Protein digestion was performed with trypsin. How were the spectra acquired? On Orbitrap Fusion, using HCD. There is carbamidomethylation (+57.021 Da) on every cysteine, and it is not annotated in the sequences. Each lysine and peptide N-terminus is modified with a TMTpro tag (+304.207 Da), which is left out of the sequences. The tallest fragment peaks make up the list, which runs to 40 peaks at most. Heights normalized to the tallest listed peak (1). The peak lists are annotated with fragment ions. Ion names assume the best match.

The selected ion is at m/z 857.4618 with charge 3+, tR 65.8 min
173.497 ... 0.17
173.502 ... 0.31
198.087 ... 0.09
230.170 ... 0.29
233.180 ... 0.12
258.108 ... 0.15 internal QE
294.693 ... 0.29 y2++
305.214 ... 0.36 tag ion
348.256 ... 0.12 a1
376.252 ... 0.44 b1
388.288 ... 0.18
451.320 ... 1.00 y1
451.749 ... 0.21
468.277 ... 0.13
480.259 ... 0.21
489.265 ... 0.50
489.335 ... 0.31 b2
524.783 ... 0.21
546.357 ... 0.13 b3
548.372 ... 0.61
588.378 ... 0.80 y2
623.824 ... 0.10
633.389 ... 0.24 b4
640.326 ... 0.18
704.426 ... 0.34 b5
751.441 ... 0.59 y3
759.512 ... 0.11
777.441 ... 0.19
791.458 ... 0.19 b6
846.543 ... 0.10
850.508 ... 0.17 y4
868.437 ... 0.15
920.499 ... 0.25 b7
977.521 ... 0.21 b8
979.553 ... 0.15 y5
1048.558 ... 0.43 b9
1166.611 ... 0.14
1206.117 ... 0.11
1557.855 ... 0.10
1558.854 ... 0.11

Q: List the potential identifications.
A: AIGSASEGAQSSLQEVYHK (99%)

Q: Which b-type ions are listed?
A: b1, b2, b3, b4, b5, b6, b7, b8 and b9.

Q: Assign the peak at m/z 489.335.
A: At m/z 489.335: b2, corresponding to the first 2 residues (AI), charge 1+.

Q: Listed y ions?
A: y1, y2, y3, y4 and y5.